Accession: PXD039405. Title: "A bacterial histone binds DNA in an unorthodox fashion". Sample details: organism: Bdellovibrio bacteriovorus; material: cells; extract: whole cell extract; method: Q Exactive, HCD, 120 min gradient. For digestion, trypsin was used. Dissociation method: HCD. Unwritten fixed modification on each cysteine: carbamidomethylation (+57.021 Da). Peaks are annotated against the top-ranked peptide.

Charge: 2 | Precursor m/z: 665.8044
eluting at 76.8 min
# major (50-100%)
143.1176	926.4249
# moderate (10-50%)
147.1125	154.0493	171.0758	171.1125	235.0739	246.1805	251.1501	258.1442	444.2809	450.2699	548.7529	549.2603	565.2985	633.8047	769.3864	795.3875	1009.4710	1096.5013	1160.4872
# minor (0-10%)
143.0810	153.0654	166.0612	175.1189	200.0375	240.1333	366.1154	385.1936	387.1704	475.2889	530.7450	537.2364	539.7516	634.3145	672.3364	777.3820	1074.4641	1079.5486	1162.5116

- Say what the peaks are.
  147.1125 y1 +K; 246.1805 y2 +V; 450.2699 y4 +GF; 565.2985 y5 +D; 795.3875 y7 +ET; 926.4249 y8 +M; 537.2364 y9++ +M(+15.99); 1160.4872 y10 +S; 171.1125 b2 +AV; 258.1442 b3 +S; 777.3820 y7-H2O; 1096.5013 y10-CH4SO; 240.1333 b3-H2O; 387.1704 b4-H2O; 143.1176 a2; 633.8047 precursor-CH4SO++; 235.0739 SM(+15.99) internal; 366.1154 SM(+15.99)M internal

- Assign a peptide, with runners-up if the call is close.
  AVSM(+15.99)METDGFVK [secure]

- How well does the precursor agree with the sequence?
  Referenced to the computed m/z of 665.8045, the error is -0.2 ppm.

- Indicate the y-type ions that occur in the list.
  y1, y2, y4, y5, y7, y8, y9 and y10.

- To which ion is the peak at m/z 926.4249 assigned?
  That peak, m/z 926.4249, is y8: the last 8 residues (METDGFVK), charge 1+.

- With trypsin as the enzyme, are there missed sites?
  The peptide contains none.